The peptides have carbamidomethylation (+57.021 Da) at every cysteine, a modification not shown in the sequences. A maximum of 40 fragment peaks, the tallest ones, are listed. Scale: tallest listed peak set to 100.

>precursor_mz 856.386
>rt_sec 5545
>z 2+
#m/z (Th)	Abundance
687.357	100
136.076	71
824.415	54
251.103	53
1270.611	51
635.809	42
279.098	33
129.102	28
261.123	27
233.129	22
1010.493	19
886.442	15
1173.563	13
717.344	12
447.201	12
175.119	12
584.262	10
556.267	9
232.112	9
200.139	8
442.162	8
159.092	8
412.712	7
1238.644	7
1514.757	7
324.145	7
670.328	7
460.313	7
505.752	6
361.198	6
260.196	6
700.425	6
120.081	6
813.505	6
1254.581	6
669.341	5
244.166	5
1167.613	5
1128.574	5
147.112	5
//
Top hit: DYYPYWHPTQWR [0.99]
PTMs: none | Formula: C84H102N20O20 | Calculated monoisotopic mass: 1710.7579 Da | Intensity explained: 81% | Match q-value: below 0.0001 | Measured neutral mass: 1710.757 Da
Assigned peaks: 175.119 is y1; 361.198 is y2; 687.357 is y5; 824.415 is y6; 412.712 is y6++; 1010.493 is y7; 505.752 is y7++; 1173.563 is y8; 1270.611 is y9; 635.809 is y9++; 717.344 is y10++; 279.098 is b2; 442.162 is b3; 669.341 is y5-H2O; 670.328 is y5-NH3; 251.103 is a2; 233.129 is internal YP-CO; 261.123 is internal YP; 324.145 is internal WH; 447.201 is internal PYW; 584.262 is internal PYWH; 136.076 is Y immonium; 159.092 is W immonium

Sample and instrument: Sampled organism(s): Nematostella vectensis. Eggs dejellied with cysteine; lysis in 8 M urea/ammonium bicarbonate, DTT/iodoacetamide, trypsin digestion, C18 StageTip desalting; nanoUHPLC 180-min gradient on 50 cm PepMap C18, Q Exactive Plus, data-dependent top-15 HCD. The digestion used trypsin. Fragmentation was carried out by HCD.